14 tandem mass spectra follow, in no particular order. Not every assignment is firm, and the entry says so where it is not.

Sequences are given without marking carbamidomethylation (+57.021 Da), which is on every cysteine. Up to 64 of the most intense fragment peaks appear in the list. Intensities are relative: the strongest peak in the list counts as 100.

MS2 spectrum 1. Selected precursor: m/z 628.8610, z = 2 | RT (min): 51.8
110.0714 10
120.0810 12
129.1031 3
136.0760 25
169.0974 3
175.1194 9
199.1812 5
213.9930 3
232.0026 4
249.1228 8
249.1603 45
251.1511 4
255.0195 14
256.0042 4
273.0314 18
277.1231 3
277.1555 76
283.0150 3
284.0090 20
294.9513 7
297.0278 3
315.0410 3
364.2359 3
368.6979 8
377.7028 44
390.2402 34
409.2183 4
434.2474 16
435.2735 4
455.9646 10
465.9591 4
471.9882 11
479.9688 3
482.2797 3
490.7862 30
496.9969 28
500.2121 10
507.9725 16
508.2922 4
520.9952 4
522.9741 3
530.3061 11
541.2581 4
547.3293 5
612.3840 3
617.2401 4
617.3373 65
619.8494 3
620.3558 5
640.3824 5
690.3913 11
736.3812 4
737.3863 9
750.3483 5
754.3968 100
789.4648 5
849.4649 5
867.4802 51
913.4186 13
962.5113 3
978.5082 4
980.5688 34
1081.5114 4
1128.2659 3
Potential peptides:
  YLLLHSNQLR, 99%
Assignments:
y1 175.1194
y4 530.3061
y5 617.3373
y6 754.3968
y6++ 377.7028
y7 867.4802
y7++ 434.2474
y8 980.5688
y8++ 490.7862
y9++ 547.3293
b2 277.1555
b3 390.2402
b5 640.3824
y6-H2O 736.3812
y6-H2O++ 368.6979
y7-H2O 849.4649
a2 249.1603
a5 612.3840
p-H2O++ 619.8494
int LH 251.1511
int LLH 364.2359
immonium H 110.0714
immonium Y 136.0760

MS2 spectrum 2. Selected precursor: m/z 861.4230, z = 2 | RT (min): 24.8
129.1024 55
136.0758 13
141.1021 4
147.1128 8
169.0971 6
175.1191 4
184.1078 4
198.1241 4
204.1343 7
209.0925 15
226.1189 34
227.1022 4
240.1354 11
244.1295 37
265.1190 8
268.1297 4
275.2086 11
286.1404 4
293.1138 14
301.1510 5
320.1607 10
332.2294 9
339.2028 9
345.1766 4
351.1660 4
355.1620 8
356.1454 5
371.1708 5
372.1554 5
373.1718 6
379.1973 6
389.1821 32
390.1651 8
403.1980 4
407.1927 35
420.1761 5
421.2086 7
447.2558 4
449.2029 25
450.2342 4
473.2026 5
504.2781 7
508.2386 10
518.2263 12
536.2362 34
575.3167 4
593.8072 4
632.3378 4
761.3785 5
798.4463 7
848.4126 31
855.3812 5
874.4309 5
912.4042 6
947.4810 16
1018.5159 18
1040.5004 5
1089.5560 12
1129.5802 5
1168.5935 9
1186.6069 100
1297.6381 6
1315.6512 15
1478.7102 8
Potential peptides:
  DKYEPAAVSEQGDKKG, 99%
Assignments:
y2 204.1343
y3 332.2294
y4 447.2558
y5 504.2781
y6 632.3378
y7 761.3785
y8 848.4126
y9 947.4810
y10 1018.5159
y11 1089.5560
y12 1186.6069
y12++ 593.8072
y13 1315.6512
y14 1478.7102
b2 244.1295
b3 407.1927
b4 536.2362
b8 874.4309
y12-H2O 1168.5935
y13-H2O 1297.6381
b2-H2O 226.1189
b2-NH3 227.1022
b3-H2O 389.1821
b3-NH3 390.1651
b4-H2O 518.2263
a3 379.1973
a4 508.2386
int PA-CO 141.1021
int PA 169.0971
int PAA 240.1354
int YE-CO 265.1190
int YE 293.1138
int GDK 301.1510
int PAAV 339.2028
int KYE-H2O 403.1980
int KYE 421.2086
immonium Y 136.0758

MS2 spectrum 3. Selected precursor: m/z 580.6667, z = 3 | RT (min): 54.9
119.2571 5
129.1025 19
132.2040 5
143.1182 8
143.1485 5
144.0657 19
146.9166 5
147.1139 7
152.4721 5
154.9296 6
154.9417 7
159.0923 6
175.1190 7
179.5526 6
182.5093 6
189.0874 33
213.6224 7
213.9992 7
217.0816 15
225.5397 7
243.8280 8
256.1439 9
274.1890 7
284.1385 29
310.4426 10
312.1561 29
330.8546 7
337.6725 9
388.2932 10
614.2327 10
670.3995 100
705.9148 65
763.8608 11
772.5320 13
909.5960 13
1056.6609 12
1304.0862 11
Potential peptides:
  DTIAPWFHGILTLKK, 99%
Assignments:
y1 147.1139
y3 388.2932
y7 772.5320
y8 909.5960
y9 1056.6609
y11++ 670.3995
y12++ 705.9148
b2 217.0816
y1-H2O 129.1025
b3-H2O 312.1561
a2 189.0874
int PW-CO 256.1439
int PW 284.1385
immonium W 159.0923

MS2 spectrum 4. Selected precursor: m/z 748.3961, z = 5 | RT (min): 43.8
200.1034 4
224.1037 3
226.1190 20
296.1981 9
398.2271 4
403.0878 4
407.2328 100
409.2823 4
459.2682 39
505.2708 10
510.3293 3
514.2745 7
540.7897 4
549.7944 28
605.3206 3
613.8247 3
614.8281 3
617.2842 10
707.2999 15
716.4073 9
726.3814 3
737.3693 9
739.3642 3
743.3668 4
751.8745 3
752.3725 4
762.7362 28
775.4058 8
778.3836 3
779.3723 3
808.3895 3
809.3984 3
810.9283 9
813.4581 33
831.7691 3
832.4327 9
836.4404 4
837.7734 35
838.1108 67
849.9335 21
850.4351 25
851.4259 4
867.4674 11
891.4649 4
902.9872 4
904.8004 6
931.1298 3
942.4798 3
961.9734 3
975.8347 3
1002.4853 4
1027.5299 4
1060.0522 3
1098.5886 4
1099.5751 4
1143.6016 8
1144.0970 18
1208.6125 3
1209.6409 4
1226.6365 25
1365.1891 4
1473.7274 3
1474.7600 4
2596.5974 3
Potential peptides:
  PVVLTSGTGSQAQPQPAANQALAAGTHSSPVPGSIGVAGR isolated at M+1, 85%
  something else, 15%
Assignments:
y5 459.2682
y8 716.4073
y9 813.4581
y9++ 407.2328
y17++ 775.4058
y18++ 810.9283
y19++ 867.4674
y20++ 902.9872
y25++ 1143.6016
y25+++ 762.7362
y27+++ 837.7734
y31+++ 975.8347
b3 296.1981
b4 409.2823
b5 510.3293
b12 1098.5886
b13 1226.6365
y9-H2O++ 398.2271
int QA 200.1034
int QP 226.1190
y27+++ M+1 838.1108
y25++ M+1 1144.0970

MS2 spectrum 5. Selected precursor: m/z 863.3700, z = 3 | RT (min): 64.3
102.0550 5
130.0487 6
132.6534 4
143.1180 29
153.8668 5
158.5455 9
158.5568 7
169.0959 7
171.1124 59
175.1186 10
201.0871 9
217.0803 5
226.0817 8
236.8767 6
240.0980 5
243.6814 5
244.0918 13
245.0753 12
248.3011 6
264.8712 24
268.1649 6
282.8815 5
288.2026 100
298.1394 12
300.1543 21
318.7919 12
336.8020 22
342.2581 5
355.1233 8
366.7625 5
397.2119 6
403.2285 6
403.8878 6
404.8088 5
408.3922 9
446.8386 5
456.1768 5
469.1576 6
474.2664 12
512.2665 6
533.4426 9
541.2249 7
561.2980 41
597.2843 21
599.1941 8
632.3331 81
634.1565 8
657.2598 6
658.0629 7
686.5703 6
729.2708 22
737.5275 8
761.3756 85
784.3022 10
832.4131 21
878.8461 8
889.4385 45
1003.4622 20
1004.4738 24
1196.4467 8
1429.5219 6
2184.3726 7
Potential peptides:
  VAEPAENEQDEQDEN[+0.9840]GAEASADLR, 50%
  VAEPAENEQDEQDENGAEASADLR isolated at M+1, 20%
  VAEPAEN[+0.9840]EQDEQDENGAEASADLR, 10%
  VAEPAENEQ[+0.9840]DEQDENGAEASADLR, 10%
Assignments for the first candidate:
y1 175.1186
y2 288.2026
y3 403.2285
y4 474.2664
y5 561.2980
y6 632.3331
y7 761.3756
y8 832.4131
y9 889.4385
b2 171.1124
b3 300.1543
b4 397.2119
b6 597.2843
a2 143.1180
int PA 169.0959
int AE 201.0871
int DE-CO 217.0803
int EN-H2O 226.0817
int EN 244.0918
int DE 245.0753
int AEP 298.1394
int PAENE 541.2249
immonium E 102.0550

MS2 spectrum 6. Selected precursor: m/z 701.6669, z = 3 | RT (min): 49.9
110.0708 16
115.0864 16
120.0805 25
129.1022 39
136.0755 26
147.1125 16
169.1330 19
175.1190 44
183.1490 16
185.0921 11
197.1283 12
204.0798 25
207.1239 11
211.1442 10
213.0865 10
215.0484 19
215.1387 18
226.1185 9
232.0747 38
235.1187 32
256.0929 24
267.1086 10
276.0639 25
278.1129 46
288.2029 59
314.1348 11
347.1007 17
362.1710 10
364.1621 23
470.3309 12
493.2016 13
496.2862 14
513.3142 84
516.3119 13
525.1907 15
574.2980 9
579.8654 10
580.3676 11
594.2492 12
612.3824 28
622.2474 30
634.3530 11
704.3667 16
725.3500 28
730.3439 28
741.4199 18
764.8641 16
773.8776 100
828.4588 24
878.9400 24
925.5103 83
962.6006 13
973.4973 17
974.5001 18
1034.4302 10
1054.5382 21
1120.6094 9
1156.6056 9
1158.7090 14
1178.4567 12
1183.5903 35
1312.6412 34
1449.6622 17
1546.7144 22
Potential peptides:
  ACDPLPHEEEPSEVPQLR, 99%
Assignments:
y1 175.1190
y2 288.2029
y4 513.3142
y5 612.3824
y6 741.4199
y7 828.4588
y8 925.5103
y9 1054.5382
y10 1183.5903
y11 1312.6412
y12++ 725.3500
y13++ 773.8776
y15++ 878.9400
b2 232.0747
b3 347.1007
y4-NH3 496.2862
y13-H2O++ 764.8641
a2 204.0798
int VP-CO 169.1330
int PL-CO 183.1490
int PS 185.0921
int VP 197.1283
int PH-CO 207.1239
int PL 211.1442
int DP 213.0865
int PQ 226.1185
int PH 235.1187
int HE 267.1086
int CD 276.0639
int EPS 314.1348
int PHE 364.1621
int PHEE 493.2016
int HEEE 525.1907
int PLPHE 574.2980
int PHEEE 622.2474
immonium H 110.0708

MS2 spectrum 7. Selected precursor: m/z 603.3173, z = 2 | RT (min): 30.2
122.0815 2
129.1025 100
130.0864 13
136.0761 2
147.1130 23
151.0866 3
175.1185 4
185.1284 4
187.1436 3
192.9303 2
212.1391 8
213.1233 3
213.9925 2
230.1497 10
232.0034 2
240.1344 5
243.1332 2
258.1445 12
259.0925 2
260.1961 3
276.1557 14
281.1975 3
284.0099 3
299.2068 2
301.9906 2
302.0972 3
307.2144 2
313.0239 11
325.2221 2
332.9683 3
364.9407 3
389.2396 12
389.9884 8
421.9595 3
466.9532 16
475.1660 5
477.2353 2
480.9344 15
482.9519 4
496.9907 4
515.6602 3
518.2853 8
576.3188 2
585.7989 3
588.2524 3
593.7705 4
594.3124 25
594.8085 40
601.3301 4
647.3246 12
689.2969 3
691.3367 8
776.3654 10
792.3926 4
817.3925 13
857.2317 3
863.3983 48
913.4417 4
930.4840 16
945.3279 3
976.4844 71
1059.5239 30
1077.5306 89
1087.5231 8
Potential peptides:
  KTLSEEEIEK, 99%
Assignments:
y1 147.1130
y2 276.1557
y3 389.2396
y4 518.2853
y5 647.3246
y6 776.3654
y7 863.3983
y8 976.4844
y9 1077.5306
b2 230.1497
b7 817.3925
b8 930.4840
b9 1059.5239
y1-H2O 129.1025
y1-NH3 130.0864
y2-H2O 258.1445
b2-H2O 212.1391
b2-NH3 213.1233
b3-H2O 325.2221
p-H2O++ 594.3124
p-NH3++ 594.8085
int EI 243.1332
int EE 259.0925
int SEEE 475.1660

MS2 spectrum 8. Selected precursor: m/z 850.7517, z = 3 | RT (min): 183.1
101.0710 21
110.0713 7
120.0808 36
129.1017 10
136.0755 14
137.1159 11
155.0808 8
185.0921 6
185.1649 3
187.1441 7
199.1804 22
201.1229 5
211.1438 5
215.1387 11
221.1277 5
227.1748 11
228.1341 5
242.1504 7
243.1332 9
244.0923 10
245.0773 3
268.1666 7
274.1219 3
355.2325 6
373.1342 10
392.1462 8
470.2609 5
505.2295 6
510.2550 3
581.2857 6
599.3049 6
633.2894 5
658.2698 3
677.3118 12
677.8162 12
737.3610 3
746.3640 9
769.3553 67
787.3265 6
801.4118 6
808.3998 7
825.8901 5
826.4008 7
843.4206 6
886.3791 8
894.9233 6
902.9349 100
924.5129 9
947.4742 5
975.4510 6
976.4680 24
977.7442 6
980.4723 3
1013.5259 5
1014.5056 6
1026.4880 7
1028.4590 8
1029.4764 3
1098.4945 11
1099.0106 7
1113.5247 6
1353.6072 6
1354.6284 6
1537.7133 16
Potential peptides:
  LLQDEFPGIPSPLDAAVECHRGE, 99%
Assignments:
y5 658.2698
y7 886.3791
y9 1028.4590
y12 1353.6072
y12++ 677.3118
y14 1537.7133
y14++ 769.3553
y15++ 825.8901
y17++ 902.9349
y18++ 976.4680
y20++ 1098.4945
b2 227.1748
b3 355.2325
b4 470.2609
b5 599.3049
b6 746.3640
b7 843.4206
b9 1013.5259
b5-H2O 581.2857
b7-NH3 826.4008
a2 199.1804
int PG 155.0808
int PS 185.0921
int IP 211.1438
int LQ 242.1504
int QD 244.0923
int DE 245.0773
int PGI 268.1666
int QDE 373.1342
int DEF 392.1462
int PSPLD 510.2550
immonium Q 101.0710
immonium H 110.0713
immonium F 120.0808
y12++ M+1 677.8162

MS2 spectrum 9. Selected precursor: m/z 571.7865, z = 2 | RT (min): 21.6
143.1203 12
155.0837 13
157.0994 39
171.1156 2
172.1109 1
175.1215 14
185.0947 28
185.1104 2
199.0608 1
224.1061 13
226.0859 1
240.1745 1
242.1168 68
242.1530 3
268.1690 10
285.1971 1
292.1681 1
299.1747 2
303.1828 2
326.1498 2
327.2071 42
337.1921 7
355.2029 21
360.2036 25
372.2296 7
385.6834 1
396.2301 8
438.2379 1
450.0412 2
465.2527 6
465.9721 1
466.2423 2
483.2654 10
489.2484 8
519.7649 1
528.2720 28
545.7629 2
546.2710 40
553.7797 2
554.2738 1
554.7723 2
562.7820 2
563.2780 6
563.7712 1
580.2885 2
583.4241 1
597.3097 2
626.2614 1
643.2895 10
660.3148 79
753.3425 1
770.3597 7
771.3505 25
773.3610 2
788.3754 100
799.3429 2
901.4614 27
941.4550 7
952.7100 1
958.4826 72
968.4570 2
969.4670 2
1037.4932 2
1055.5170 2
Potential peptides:
  SPGLQNGEGQR, 99%
Assignments:
y1 175.1215
y2 303.1828
y3 360.2036
y4 489.2484
y5 546.2710
y6 660.3148
y7 788.3754
y8 901.4614
y9 958.4826
y10++ 528.2720
b2 185.0947
b3 242.1168
b4 355.2029
b5 483.2654
b6 597.3097
b10 968.4570
y6-NH3 643.2895
y7-H2O 770.3597
y7-NH3 771.3505
y7-H2O++ 385.6834
y9-NH3 941.4550
b3-H2O 224.1061
b4-H2O 337.1921
b5-H2O 465.2527
a2 157.0994
a4 327.2071
p-H2O++ 562.7820
p-NH3++ 563.2780
int GL-CO 143.1203
int PG 155.0837
int GL 171.1156
int LQ 242.1530
int PGL 268.1690
int GLQ 299.1747
int PGLQ 396.2301
b10 M+1 969.4670

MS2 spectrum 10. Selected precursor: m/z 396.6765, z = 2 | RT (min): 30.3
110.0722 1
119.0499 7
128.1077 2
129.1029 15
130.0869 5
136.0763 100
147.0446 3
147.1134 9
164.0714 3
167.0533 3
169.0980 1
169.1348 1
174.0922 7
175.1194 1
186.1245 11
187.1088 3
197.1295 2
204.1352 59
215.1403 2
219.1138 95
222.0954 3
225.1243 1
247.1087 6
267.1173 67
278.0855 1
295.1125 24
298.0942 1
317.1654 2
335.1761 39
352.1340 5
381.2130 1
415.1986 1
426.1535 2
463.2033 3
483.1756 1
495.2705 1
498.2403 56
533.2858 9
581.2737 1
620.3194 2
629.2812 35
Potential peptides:
  YMYMGK, 99%
Assignments:
y1 147.1134
y2 204.1352
y3 335.1761
y4 498.2403
y5 629.2812
b2 295.1125
y1-H2O 129.1029
y1-NH3 130.0869
y2-H2O 186.1245
y2-NH3 187.1088
y3-H2O 317.1654
a2 267.1173
int YMG 352.1340
int MYM 426.1535
int MYMG 483.1756
immonium Y 136.0763

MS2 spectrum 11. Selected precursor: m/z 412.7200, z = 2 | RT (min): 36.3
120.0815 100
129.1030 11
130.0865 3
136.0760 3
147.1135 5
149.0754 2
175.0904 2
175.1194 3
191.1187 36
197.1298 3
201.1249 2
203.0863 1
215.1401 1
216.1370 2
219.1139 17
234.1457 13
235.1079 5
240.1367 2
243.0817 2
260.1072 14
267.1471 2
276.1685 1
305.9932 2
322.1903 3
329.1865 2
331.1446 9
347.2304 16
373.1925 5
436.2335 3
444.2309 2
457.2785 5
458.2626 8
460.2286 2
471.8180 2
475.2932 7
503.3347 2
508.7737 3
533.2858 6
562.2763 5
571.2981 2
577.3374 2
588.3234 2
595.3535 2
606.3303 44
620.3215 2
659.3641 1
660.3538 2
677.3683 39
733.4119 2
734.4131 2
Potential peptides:
  FAMQLSK, 90%
Assignments:
y1 147.1135
y2 234.1457
y3 347.2304
y4 475.2932
y5 606.3303
y6 677.3683
b2 219.1139
y1-H2O 129.1030
y1-NH3 130.0865
y2-H2O 216.1370
y4-H2O 457.2785
y4-NH3 458.2626
y5-H2O 588.3234
y6-H2O 659.3641
a2 191.1187
int AM-CO 175.0904
int LS 201.1249
int AM 203.0863
int MQ 260.1072
int QLS 329.1865
int AMQ 331.1446
int MQL 373.1925
int AMQL 444.2309
immonium F 120.0815

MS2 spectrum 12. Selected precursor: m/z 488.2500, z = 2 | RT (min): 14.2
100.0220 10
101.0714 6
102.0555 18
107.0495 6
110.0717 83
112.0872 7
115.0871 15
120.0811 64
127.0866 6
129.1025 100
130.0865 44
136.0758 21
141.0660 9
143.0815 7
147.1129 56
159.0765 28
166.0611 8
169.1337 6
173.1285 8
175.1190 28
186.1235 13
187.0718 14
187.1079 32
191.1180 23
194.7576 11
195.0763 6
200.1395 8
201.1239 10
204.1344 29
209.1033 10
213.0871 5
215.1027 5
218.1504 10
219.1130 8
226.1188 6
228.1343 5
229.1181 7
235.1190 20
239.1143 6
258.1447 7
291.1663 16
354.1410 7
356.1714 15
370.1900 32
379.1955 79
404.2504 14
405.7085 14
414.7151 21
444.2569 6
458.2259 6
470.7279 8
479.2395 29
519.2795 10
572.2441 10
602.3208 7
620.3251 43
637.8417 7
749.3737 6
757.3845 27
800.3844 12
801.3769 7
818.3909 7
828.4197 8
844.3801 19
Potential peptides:
  FAHTDLSGK, 99%
Assignments:
y1 147.1129
y2 204.1344
y3 291.1663
y4 404.2504
y5 519.2795
y6 620.3251
y7 757.3845
y7++ 379.1955
y8 828.4197
y8++ 414.7151
b2 219.1130
b3 356.1714
b5 572.2441
y1-H2O 129.1025
y1-NH3 130.0865
y2-H2O 186.1235
y2-NH3 187.1079
y6-H2O 602.3208
y7-H2O++ 370.1900
y8-H2O++ 405.7085
a2 191.1180
p-H2O++ 479.2395
int LS-CO 173.1285
int LS 201.1239
int AH 209.1033
int DL 229.1181
int HT 239.1143
int LSG 258.1447
int HTD 354.1410
immonium H 110.0717
immonium F 120.0811

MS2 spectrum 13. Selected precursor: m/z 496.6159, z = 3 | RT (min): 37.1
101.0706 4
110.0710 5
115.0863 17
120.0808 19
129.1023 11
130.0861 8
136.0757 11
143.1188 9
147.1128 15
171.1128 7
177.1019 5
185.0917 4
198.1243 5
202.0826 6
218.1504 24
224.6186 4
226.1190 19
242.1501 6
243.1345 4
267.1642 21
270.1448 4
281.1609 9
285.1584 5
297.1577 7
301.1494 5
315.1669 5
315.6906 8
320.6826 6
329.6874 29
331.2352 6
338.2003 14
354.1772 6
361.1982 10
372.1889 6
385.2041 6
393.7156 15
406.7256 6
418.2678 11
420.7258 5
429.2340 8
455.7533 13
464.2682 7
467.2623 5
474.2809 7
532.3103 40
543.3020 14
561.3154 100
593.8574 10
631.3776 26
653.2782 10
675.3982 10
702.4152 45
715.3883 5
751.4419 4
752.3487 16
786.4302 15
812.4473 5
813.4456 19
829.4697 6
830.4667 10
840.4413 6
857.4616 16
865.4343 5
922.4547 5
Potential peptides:
  GFRLSPQAVNSIAK, 99%
Assignments:
y1 147.1128
y2 218.1504
y3 331.2352
y4 418.2678
y5 532.3103
y6 631.3776
y7 702.4152
y8 830.4667
y9++ 464.2682
b3 361.1982
b4 474.2809
b5 561.3154
b5++ 281.1609
b6++ 329.6874
b7 786.4302
b7++ 393.7156
b8 857.4616
b8++ 429.2340
y1-H2O 129.1023
y1-NH3 130.0861
y8-NH3 813.4456
y9-NH3++ 455.7533
b5-H2O 543.3020
b6-H2O++ 320.6826
b7-NH3++ 385.2041
b8-NH3 840.4413
b8-NH3++ 420.7258
a2 177.1019
a8 829.4697
int AV-CO 143.1188
int AV 171.1128
int SP 185.0917
int PQ-CO 198.1243
int NS 202.0826
int PQ 226.1190
int AVN 285.1584
int PQA 297.1577
int VNS 301.1494
int NSI 315.1669
int AVNS 372.1889
immonium Q 101.0706
immonium F 120.0808

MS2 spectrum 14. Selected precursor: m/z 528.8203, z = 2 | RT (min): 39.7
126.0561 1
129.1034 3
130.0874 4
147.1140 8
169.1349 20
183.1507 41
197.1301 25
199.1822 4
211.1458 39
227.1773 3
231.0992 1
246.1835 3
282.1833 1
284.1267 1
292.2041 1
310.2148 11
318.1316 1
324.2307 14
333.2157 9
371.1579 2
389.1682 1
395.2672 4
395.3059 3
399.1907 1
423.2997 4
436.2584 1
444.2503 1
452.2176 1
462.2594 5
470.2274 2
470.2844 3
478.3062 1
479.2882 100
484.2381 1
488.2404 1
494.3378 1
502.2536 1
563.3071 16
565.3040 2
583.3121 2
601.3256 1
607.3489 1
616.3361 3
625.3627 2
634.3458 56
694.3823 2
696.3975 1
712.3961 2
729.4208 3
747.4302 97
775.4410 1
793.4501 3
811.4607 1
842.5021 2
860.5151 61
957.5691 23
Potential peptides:
  VPLLATESVK, 99%
Assignments:
y1 147.1140
y2 246.1835
y3 333.2157
y4 462.2594
y5 563.3071
y6 634.3458
y7 747.4302
y8 860.5151
y9 957.5691
y9++ 479.2882
b2 197.1301
b3 310.2148
b4 423.2997
b5 494.3378
b8 811.4607
y1-H2O 129.1034
y1-NH3 130.0874
y4-H2O 444.2503
y6-H2O 616.3361
y7-H2O 729.4208
y8-H2O 842.5021
y9-H2O++ 470.2844
b3-H2O 292.2041
b8-H2O 793.4501
a2 169.1349
a4 395.3059
int PL-CO 183.1507
int LL-CO 199.1822
int PL 211.1458
int LL 227.1773
int TE 231.0992
int TES 318.1316
int PLL 324.2307
int ATES 389.1682
int PLLA 395.2672
int PLLATE 625.3627

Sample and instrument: The sample under study is from Homo sapiens. Peptides were fragmented with HCD.